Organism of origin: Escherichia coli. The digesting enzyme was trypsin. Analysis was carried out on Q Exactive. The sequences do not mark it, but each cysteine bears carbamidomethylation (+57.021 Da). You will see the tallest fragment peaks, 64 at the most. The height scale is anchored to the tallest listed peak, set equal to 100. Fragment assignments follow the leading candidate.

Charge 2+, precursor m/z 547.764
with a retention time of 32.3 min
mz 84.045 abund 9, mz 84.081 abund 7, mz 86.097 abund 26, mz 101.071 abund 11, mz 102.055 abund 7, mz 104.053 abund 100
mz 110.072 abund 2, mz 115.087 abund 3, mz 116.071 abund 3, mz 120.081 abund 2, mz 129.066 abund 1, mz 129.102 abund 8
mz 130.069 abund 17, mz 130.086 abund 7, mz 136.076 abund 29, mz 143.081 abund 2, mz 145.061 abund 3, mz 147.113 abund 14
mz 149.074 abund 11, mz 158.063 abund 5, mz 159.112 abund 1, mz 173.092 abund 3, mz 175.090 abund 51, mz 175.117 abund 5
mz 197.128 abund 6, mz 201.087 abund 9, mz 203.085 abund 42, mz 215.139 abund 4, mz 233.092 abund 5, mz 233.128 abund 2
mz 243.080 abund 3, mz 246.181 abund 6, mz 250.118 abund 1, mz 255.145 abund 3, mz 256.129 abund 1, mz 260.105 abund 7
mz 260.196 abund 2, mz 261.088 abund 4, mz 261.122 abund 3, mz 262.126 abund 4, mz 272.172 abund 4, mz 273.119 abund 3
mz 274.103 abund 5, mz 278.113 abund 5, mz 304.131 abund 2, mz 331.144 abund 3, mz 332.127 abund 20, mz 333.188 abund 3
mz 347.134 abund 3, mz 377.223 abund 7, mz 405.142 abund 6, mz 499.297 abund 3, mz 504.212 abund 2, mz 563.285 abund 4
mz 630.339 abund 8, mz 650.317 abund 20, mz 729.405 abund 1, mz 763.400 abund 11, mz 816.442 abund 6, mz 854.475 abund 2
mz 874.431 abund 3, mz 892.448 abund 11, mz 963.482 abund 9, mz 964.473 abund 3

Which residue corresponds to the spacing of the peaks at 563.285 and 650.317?
Taking the difference yields 87.032, in agreement with serine (S), residue mass 87.032.

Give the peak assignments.
147.113: y1
246.181: y2
377.223: y3
563.285: y5
650.317: y6
763.400: y7
892.448: y8
963.482: y9
203.085: b2
332.127: b3
129.102: y1-18
130.086: y1-17
874.431: y8-18
175.090: a2
304.131: a3
145.061: int. SG
173.092: int. AE-28
201.087: int. AE
243.080: int. EM-18
261.088: int. EM
274.103: int. SGE
405.142: int. SGEM
84.045: imm. E-18
84.081: imm. K-17
86.097: imm. L/I
102.055: imm. E
104.053: imm. M

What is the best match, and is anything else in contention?
MAEISGEMVK (prob. 99%)

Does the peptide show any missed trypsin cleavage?
No, none.

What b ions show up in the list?
b2 and b3.

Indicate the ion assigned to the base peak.
That peak, m/z 104.053, is imm. M: the immonium ion of methionine.

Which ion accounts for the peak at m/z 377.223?
The ion y3 accounts for m/z 377.223: the last 3 residues (MVK), charge 1+.